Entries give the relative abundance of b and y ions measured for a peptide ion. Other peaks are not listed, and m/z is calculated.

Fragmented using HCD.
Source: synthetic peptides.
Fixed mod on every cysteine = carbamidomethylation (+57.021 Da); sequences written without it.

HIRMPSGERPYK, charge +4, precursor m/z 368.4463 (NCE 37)
147.113 44 <y1>
204.129 100 <b3++>
251.150 29 <b2>
269.650 15 <b4++>
310.176 18 <y2>
318.176 5 <b5++>
355.511 13 <y9+++>
355.519 13 <b9+++>
361.692 8 <b6++>
375.201 4 <y6++>
387.870 9 <b10+++>
407.251 16 <b3>
418.717 2 <y7++>
442.224 6 <b11+++>
445.240 5 <y11+++>
454.724 11 <b8++>
467.243 5 <y8++>
532.775 3 <b9++>
538.292 8 <b4>
563.330 6 <y4>
581.301 16 <b10++>
692.373 3 <y5>
749.394 13 <y6>
779.398 6 <b7>
836.426 24 <y7>
908.441 4 <b8>

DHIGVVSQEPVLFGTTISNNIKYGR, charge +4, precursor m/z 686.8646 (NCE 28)
175.119 5 <y1>
212.103 2 <b4++>
232.140 10 <y2>
253.093 15 <b2>
311.171 3 <b6++>
354.687 3 <b7++>
366.177 14 <b3>
395.204 14 <y3>
418.717 2 <b8++>
423.199 10 <b4>
476.254 11 <y8++>
483.238 12 <b9++>
522.267 43 <b5>
531.764 14 <b10++>
532.796 14 <y9++>
581.299 7 <b11++>
583.320 14 <y10++>
593.997 30 <y16+++>
621.336 58 <b6>
633.844 24 <y11++>
636.383 2 <y5>
637.841 8 <b12++>
662.354 100 <y12++>
708.367 16 <b7>
711.375 4 <b13++>
735.889 96 <y13++>
792.431 69 <y14++>
836.426 24 <b8>
841.965 11 <y15++>
864.469 11 <y7>
890.491 67 <y16++>
951.501 39 <y8>
955.013 6 <y17++>
965.469 63 <b9>
1064.585 12 <y9>
1161.590 21 <b11>
1165.632 8 <y10>
1266.680 3 <y11>
1274.674 5 <b12>
1323.702 9 <y12>
1470.770 5 <y13>

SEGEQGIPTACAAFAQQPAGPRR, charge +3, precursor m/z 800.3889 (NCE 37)
175.119 37 <y1>
217.082 27 <b2>
274.103 33 <b3>
327.196 13 <y6++>
403.146 16 <b4>
428.273 5 <y3>
490.773 11 <y9++>
564.307 13 <y10++>
599.826 18 <y11++>
635.344 26 <y12++>
653.384 21 <y6>
715.359 46 <y13++>
750.878 43 <y14++>
781.443 5 <y7>
801.402 31 <y15++>
849.928 100 <y16++>
909.501 5 <y8>
980.538 8 <y9>
1127.607 6 <y10>

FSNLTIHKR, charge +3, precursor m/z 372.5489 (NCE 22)
175.119 5 <y1>
220.640 3 <y3++>
235.108 9 <b2>
277.182 1 <y4++>
303.214 3 <y2>
327.706 6 <y5++>
384.248 10 <y6++>
440.273 9 <y3>
441.269 48 <y7++>
484.785 100 <y8++>
553.357 7 <y4>
654.405 14 <y5>
767.489 2 <y6>

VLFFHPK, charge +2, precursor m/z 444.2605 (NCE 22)
147.113 1 <y1>
213.160 33 <b2>
244.166 7 <y2>
338.184 7 <y5++>
360.228 2 <b3>
381.224 3 <y3>
394.726 12 <y6++>
528.293 12 <y4>
644.355 3 <b5>
675.361 100 <y5>
788.445 18 <y6>

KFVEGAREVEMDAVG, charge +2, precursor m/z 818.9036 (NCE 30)
175.108 12 <y2>
276.171 9 <b2>
375.239 6 <b3>
504.282 4 <b4>
508.780 4 <b9++>
573.301 13 <b10++>
632.340 2 <b6>
638.821 9 <b11++>
696.335 100 <b12++>
731.853 96 <b13++>
781.388 29 <b14++>
1016.552 6 <b9>
1133.526 9 <y11>
1145.595 10 <b10>
1262.568 8 <y12>
1276.635 4 <b11>
1361.637 9 <y13>
1391.662 9 <b12>
1462.699 8 <b13>
1508.705 3 <y14>

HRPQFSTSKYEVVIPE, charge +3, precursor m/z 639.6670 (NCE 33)
148.060 9 <y1>
245.113 100 <y2>
294.167 10 <b2>
358.197 3 <y3>
519.279 2 <b4>
535.281 3 <b9++>
582.811 1 <y10++>
616.812 4 <b10++>
666.347 4 <b5>
681.333 11 <b11++>
730.868 21 <b12++>
780.402 14 <b13++>
836.944 6 <b14++>
941.459 2 <b8>
1069.554 2 <b9>

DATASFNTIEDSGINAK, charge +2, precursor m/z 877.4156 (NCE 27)
288.119 26 <b3>
359.156 27 <b4>
589.330 21 <y6>
704.357 23 <y7>
833.400 100 <y8>
946.484 43 <y9>
1047.532 52 <y10>
1161.575 77 <y11>
1308.643 44 <y12>
1395.675 71 <y13>

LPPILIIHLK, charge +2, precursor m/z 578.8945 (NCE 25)
147.113 2 <y1>
211.144 37 <b2>
260.197 2 <y2>
308.197 2 <b3>
397.256 2 <y3>
421.281 2 <b4>
449.300 1 <b8++>
473.826 24 <y8++>
510.340 3 <y4>
522.352 100 <y9++>
534.365 3 <b5>
623.424 3 <y5>
647.449 2 <b6>
736.508 6 <y6>
760.533 1 <b7>
849.592 3 <y7>
897.592 2 <b8>
946.645 79 <y8>
1010.676 1 <b9>
1043.698 1 <y9>

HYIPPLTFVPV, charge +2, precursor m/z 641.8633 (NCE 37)
118.086 2 <y1>
215.139 100 <y2>
301.130 12 <b2>
304.663 7 <b5++>
314.207 2 <y3>
411.729 2 <b7++>
414.214 16 <b3>
511.266 9 <b4>
721.403 5 <b6>
822.451 10 <b7>
969.519 5 <b8>

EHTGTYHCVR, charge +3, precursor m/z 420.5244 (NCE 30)
175.119 36 <y1>
267.109 33 <b2>
274.187 12 <y2>
286.142 63 <y4++>
367.674 13 <y5++>
434.218 100 <y3>
446.708 39 <y7++>
497.232 46 <y8++>
571.277 58 <y4>
734.340 13 <y5>

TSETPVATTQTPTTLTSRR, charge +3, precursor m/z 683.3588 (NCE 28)
175.119 1 <y1>
189.087 7 <b2>
318.130 6 <b3>
419.177 6 <b4>
466.270 1 <y8++>
516.230 1 <b5>
516.793 1 <y9++>
580.823 1 <y10++>
631.347 3 <y11++>
681.870 9 <y12++>
686.336 1 <b7>
717.389 17 <y13++>
766.923 7 <y14++>
815.450 100 <y15++>
865.973 18 <y16++>
930.495 14 <y17++>
931.532 1 <y8>
974.011 3 <y18++>
1433.771 1 <y13>

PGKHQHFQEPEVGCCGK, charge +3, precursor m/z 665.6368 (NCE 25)
147.113 6 <y1>
204.134 4 <y2>
283.176 13 <b3>
343.180 8 <b6++>
364.165 4 <y3>
416.714 12 <b7++>
453.694 35 <y8++>
480.744 29 <b8++>
545.265 100 <b9++>
548.294 3 <b5>
581.217 16 <y5>
593.791 3 <b10++>
655.779 8 <y11++>
658.313 16 <b11++>
680.285 13 <y6>
685.353 10 <b6>
707.847 14 <b12++>
724.308 6 <y12++>
809.328 5 <y7>
816.373 3 <b14++>
832.421 4 <b7>
856.867 23 <y14++>
906.381 67 <y8>
924.899 9 <b16++>
949.425 5 <y16++>
1035.423 14 <y9>
1089.522 16 <b9>
1163.482 9 <y10>
1310.550 4 <y11>

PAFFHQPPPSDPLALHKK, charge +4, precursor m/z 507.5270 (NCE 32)
147.113 45 <y1>
169.097 40 <b2>
275.208 23 <y2>
298.698 5 <y5++>
300.650 10 <b5++>
316.166 18 <b3>
364.679 71 <b6++>
401.568 10 <y11+++>
403.766 79 <y7++>
412.267 35 <y3>
413.206 46 <b7++>
433.919 14 <y12+++>
461.732 26 <b8++>
463.234 18 <b4>
525.351 30 <y4>
553.322 35 <y10++>
596.388 99 <y5>
600.293 43 <b5>
601.848 100 <y11++>
611.288 84 <b11++>
644.016 10 <y17+++>
650.375 59 <y12++>
709.472 30 <y6>
728.352 56 <b6>
806.525 44 <y7>
825.404 23 <b7>
1008.584 8 <y9>
1105.636 16 <y10>